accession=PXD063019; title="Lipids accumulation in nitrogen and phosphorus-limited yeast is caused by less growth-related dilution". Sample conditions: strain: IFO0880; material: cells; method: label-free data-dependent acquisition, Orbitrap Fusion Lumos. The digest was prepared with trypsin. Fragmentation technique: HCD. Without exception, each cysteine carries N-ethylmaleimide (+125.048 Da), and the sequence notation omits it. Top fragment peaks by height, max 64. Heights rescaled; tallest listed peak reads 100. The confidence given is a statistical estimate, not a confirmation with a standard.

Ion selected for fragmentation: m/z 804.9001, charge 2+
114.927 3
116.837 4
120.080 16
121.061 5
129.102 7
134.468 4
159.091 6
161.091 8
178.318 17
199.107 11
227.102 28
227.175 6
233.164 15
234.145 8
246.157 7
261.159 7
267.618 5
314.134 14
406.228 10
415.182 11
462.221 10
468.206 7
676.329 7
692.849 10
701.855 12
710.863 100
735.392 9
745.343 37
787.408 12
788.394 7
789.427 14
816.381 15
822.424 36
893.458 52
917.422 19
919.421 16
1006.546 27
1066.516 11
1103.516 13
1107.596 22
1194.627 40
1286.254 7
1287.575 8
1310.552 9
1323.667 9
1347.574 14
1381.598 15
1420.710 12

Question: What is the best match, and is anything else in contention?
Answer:
  TSPESTLASSLETASK	almost certain

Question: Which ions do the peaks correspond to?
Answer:
  234.145 y2
  406.228 y4
  735.392 y7
  822.424 y8
  893.458 y9
  1006.546 y10
  1107.596 y11
  1194.627 y12
  1323.667 y13
  1420.710 y14
  710.863 y14^2
  415.182 b4
  129.102 y1-H2O
  701.855 y14-H2O^2
  161.091 a2
  199.107 int. PE-CO
  227.102 int. PE
  314.134 int. SPE

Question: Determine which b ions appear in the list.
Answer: b4.

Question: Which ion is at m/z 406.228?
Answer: Ion: y4. m/z: 406.228. Corresponds to the last 4 residues (TASK), charge 1+.

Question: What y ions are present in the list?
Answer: y2, y4, y7, y8, y9, y10, y11, y12, y13 and y14.

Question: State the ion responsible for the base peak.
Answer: The peak at m/z 710.863 is the ion y14^2, which here means the last 14 residues (PESTLASSLETASK), charge 2+.